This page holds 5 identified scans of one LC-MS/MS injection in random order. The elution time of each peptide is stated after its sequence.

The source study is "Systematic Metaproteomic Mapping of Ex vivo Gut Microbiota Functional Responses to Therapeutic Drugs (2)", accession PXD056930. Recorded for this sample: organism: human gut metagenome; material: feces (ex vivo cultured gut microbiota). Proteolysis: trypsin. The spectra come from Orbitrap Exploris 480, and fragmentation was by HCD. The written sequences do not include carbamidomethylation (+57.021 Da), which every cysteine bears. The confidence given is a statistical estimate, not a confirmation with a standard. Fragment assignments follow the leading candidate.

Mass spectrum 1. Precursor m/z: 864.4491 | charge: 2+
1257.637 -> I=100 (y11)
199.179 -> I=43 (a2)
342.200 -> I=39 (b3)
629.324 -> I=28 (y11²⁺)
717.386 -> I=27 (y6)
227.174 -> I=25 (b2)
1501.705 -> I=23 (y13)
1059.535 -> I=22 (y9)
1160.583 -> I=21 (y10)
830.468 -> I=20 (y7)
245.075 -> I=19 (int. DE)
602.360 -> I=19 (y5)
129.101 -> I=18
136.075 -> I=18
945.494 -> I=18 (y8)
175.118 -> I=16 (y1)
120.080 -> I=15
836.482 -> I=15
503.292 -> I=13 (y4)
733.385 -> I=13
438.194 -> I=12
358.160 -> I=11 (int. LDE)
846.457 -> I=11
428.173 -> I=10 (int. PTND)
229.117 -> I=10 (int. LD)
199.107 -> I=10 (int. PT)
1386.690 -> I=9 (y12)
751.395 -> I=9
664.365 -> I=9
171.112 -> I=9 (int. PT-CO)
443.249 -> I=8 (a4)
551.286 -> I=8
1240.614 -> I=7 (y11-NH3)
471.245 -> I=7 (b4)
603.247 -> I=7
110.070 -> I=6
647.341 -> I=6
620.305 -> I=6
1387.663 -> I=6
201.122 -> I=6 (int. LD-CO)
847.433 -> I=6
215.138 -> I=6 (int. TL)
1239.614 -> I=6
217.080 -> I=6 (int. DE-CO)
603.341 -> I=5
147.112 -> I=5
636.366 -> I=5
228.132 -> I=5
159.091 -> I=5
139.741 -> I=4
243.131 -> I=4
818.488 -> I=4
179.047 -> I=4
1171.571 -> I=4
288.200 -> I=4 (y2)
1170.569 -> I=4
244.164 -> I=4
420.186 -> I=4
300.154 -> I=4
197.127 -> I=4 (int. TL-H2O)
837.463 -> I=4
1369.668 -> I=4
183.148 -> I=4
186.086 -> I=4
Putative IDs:
1) LLDEPTNDIDVNTLR | confident, 99%
RT: 35.5 min

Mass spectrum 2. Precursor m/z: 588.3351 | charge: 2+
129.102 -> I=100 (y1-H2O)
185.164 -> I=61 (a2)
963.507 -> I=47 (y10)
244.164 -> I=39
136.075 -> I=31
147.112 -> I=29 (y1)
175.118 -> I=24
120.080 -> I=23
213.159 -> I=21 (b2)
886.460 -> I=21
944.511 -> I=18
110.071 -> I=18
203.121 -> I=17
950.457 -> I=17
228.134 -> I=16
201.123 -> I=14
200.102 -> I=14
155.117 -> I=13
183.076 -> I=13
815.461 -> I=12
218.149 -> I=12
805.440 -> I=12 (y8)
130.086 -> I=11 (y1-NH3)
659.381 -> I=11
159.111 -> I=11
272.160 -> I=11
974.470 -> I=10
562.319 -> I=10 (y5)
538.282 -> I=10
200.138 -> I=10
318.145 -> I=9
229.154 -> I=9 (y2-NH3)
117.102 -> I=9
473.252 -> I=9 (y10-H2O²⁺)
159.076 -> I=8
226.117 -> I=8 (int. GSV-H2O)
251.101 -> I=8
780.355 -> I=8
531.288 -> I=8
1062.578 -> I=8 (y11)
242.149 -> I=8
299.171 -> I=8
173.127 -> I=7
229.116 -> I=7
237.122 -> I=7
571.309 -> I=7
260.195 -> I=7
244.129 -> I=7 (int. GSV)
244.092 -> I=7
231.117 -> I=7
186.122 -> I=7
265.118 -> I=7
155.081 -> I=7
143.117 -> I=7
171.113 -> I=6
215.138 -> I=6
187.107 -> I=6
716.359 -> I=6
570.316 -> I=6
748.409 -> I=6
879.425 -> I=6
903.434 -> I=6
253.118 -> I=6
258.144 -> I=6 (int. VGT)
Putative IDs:
1) IVGTGSVTSQVK | confident, 99%
RT: 18.7 min

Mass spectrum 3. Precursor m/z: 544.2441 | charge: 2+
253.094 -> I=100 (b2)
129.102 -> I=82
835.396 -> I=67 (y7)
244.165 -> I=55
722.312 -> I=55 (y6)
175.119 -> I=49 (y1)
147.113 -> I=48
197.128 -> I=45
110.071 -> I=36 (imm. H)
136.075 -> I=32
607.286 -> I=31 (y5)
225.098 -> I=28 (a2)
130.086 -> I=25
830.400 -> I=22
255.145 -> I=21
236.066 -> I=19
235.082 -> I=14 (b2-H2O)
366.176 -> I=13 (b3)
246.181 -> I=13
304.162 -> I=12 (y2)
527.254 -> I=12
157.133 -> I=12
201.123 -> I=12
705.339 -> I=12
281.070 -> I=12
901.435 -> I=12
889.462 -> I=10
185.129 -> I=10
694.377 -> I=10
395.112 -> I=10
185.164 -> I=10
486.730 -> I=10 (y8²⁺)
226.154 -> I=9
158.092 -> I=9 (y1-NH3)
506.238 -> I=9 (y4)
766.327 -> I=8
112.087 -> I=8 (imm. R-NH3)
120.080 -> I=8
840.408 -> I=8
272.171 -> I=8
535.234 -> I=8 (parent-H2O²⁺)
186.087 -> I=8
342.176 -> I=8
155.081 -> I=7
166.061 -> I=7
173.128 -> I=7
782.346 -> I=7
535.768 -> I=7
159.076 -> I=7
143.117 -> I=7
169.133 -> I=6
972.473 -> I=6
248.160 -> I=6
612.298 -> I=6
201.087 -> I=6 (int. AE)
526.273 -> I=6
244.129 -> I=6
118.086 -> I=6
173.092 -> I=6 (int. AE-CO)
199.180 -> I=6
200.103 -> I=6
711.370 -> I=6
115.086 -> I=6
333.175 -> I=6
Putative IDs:
1) DHLDTMAER | confident, 99%
RT: 13.6 min

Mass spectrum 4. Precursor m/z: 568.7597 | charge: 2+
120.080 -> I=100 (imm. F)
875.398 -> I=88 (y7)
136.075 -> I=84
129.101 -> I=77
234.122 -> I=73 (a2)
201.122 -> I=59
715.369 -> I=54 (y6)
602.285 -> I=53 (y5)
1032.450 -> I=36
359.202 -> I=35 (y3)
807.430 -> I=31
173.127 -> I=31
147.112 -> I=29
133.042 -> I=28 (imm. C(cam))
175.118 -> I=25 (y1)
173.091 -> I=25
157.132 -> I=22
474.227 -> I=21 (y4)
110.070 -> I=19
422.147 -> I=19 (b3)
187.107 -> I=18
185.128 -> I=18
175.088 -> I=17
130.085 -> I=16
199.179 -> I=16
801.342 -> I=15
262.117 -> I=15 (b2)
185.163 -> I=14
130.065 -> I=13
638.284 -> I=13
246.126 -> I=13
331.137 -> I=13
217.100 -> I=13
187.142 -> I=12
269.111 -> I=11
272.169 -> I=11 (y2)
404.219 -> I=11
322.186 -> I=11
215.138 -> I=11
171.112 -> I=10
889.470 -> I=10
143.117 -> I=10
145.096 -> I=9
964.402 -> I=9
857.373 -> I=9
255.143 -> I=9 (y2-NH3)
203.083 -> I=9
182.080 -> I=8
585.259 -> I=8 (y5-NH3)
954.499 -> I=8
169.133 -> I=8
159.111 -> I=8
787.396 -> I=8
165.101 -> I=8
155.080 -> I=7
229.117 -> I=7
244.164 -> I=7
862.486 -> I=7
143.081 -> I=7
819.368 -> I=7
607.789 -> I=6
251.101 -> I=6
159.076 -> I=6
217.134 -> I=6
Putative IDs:
1) NFCIQDSPR | confident, 99%
RT: 23.5 min

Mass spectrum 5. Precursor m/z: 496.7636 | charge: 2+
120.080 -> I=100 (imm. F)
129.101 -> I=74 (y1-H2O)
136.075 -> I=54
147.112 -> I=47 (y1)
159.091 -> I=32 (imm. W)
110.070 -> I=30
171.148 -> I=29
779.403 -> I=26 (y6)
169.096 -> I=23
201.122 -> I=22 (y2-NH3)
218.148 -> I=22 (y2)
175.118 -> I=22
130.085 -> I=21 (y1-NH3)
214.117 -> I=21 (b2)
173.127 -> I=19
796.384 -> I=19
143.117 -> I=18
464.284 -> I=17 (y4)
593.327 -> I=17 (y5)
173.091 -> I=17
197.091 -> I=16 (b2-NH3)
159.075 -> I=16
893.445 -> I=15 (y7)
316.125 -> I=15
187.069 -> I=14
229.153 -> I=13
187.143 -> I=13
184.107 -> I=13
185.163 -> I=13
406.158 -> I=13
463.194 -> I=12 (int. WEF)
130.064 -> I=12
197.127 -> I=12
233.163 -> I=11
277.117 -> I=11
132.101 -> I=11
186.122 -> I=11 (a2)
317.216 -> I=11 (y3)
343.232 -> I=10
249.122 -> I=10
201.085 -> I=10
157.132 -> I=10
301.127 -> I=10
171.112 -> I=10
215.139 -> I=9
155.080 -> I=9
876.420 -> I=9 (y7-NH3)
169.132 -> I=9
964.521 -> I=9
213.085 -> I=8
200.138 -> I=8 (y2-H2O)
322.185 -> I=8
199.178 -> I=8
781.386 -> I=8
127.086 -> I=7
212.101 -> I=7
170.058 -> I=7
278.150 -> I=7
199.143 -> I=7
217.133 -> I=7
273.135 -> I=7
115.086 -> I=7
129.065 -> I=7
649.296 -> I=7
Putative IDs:
1) VNWEFVAK | confident, 99%
RT: 35.4 min